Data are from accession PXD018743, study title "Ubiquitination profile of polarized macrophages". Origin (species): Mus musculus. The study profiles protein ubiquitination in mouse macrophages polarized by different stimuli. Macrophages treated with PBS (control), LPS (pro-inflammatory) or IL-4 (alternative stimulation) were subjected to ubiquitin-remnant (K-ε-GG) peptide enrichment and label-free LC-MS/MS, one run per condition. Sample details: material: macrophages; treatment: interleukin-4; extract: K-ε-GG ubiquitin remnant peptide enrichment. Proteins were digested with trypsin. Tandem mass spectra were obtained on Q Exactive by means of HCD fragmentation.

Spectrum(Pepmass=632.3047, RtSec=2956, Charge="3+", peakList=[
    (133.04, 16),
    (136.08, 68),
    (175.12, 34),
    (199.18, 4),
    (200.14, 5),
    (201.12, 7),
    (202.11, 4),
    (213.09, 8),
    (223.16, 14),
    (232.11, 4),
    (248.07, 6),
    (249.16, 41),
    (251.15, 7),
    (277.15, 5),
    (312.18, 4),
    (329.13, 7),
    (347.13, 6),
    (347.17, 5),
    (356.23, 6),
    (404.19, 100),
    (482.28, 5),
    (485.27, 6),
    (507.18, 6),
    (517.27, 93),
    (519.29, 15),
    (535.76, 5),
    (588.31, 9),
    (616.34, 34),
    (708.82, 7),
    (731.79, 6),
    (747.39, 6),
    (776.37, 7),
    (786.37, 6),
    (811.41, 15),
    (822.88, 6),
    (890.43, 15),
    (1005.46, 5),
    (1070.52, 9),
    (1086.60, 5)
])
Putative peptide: YIK[GG]LEEDGGC[Carbamidomethyl]VIGGDR
How sure: firm, 99%
Modified residues: a diglycine remnant of ubiquitin on K3 and carbamidomethylation on C10 | Formula: C79H127N23O29S | Intensity explained: 74% | Backbone bonds with an ion: 10 of 15 | Source protein: Deubiquitinating protein VCPIP1 (Vcpip1, Q8CDG3) | Precursor neutral mass: 1893.892 Da
Fragment matches:
  175.12 y1
  347.17 y3
  404.19 y4
  517.27 y5
  616.34 y6
  776.37 y7
  890.43 y9
  1005.46 y10
  277.15 b2
  519.29 b3
  249.16 a2
  356.23 internal IK[GG]
  485.27 internal K[GG]LE
  133.04 imm C(cam)
  136.08 imm Y